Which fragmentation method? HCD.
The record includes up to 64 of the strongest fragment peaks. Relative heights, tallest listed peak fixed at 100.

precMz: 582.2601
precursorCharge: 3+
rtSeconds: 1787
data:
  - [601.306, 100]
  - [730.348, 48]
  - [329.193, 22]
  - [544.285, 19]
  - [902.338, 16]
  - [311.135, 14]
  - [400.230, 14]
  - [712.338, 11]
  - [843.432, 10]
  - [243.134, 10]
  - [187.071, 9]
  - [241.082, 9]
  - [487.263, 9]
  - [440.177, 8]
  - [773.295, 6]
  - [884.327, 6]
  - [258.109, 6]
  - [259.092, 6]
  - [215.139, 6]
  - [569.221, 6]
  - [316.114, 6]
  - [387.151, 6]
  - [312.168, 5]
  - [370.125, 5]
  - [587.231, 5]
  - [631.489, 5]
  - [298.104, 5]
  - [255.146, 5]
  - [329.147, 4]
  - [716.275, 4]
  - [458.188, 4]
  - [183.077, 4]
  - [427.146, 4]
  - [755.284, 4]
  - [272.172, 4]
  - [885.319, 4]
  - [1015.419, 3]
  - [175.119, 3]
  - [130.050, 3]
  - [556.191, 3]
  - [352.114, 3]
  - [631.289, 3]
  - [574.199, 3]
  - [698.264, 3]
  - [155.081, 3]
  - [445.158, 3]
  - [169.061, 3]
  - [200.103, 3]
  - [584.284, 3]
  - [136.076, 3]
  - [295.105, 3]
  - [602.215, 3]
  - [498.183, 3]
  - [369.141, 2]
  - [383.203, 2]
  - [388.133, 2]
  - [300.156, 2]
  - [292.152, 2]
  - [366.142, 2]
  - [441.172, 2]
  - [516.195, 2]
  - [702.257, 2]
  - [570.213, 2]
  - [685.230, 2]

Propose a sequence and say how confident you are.
EAQEEEGELEGGSAGPR (99%)

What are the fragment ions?
m/z 155.081: int(GP)
m/z 169.061: int(EG-H2O)
m/z 175.119: y1+
m/z 183.077: b2-H2O+
m/z 187.071: int(EG)
m/z 200.103: int(AQ)
m/z 215.139: int(EL-CO)
m/z 241.082: int(EE-H2O)
m/z 243.134: int(EL)
m/z 255.146: y2-NH3+
m/z 258.109: int(QE)
m/z 259.092: int(EE)
m/z 272.172: y2+
m/z 292.152: y7-H2O++
m/z 298.104: int(EEG-H2O)
m/z 300.156: int(GEL)
m/z 311.135: b3-H2O+
m/z 312.168: y3-NH3+
m/z 316.114: int(EEG)
m/z 329.147: b3+
m/z 329.193: y3+
m/z 369.141: int(QEE-H2O)
m/z 370.125: int(EEE-H2O)
m/z 383.203: y4-NH3+
m/z 387.151: int(QEE)
m/z 388.133: int(EEE)
m/z 400.230: y4+
m/z 440.177: b4-H2O+
m/z 445.158: int(EEEG)
m/z 458.188: b4+
m/z 487.263: y5+
m/z 516.195: int(QEEE)
m/z 544.285: y6+
m/z 569.221: b5-H2O+
m/z 584.284: y7-NH3+
m/z 587.231: b5+
m/z 601.306: y7+
m/z 698.264: b6-H2O+
m/z 712.338: y8-H2O+
m/z 716.275: b6+
m/z 730.348: y8+
m/z 755.284: b7-H2O+
m/z 773.295: b7+
m/z 843.432: y9+
m/z 884.327: b8-H2O+
m/z 885.319: b8-NH3+
m/z 902.338: b8+
m/z 1015.419: b9+

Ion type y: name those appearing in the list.
y1, y2, y3, y4, y5, y6, y7, y8 and y9.